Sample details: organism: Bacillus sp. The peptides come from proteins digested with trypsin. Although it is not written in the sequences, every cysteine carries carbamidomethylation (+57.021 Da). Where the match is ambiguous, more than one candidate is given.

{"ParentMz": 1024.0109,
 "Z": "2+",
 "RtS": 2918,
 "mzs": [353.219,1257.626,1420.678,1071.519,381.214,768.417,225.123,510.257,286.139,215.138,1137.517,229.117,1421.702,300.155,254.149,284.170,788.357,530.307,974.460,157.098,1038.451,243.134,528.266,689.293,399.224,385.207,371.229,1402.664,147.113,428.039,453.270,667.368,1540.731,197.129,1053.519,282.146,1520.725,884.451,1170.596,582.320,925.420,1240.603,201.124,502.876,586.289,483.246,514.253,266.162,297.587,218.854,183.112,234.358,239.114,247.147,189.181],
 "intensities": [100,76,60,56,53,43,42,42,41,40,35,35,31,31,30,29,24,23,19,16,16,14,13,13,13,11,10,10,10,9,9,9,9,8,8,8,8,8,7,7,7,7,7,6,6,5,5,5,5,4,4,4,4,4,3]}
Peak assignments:
147.113 y1
284.170 y2
530.307 y4
667.368 y5
768.417 y6
1071.519 y9
1170.596 y10
1257.626 y11
1420.678 y12
243.134 b2
300.155 b3
399.224 b4
528.266 b5
266.162 y2-H2O
1053.519 y9-H2O
1240.603 y11-NH3
1402.664 y12-H2O
225.123 b2-H2O
282.146 b3-H2O
381.214 b4-H2O
510.257 b5-H2O
215.138 a2
371.229 a4
157.098 internal GV
201.124 internal VE-CO
229.117 internal VE
239.114 internal TH
286.139 internal GVE
385.207 internal GVEV
Assignment: ELGVEVYSVSTDTHFVHK
Certainty: secure, 99%
Calculated mass: 2046.0058 Da
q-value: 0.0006